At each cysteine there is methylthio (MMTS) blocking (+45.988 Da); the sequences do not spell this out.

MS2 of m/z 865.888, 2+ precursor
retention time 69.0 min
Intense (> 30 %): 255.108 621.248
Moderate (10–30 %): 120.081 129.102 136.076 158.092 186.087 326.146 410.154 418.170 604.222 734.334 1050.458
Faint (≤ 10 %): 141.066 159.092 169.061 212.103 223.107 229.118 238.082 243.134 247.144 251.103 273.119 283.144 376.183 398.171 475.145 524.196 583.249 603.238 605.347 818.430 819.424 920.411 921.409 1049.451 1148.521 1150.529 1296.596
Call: NASYFVEWIPNNCK (prob. 0.99)
Molecular formula: C78H111N19O22S2
Intensity explained: 88%
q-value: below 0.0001
Annotated peaks: 120.08 [immonium F]; 129.10 [y1-H2O]; 136.08 [immonium Y]; 158.09 [a2]; 159.09 [immonium W]; 169.06 [b2-NH3]; 186.09 [b2]; 212.10 [internal-PN]; 223.11 [internal-SY-CO]; 229.12 [internal-VE]; 247.14 [internal-FV]; 251.10 [internal-SY]; 255.11 [b3-H2O]; 273.12 [b3]; 326.15 [internal-PNN]; 376.18 [internal-FVE]; 398.17 [internal-SYF]; 410.15 [y3]; 418.17 [b4-H2O]; 475.15 [internal-PNNC]; 524.20 [y4]; 583.25 [b5]; 604.22 [y5-NH3]; 621.25 [y5]; 734.33 [y6]; 920.41 [y7]; 921.41 [y7 M+1]; 1049.45 [y8]; 1050.46 [y8 M+1]; 1148.52 [y9]

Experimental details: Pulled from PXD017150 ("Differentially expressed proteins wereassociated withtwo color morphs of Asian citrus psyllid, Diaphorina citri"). Species sampled: Diaphorina citri. The peptides result from digestion with trypsin. For these measurements the instrument was Q Exactive.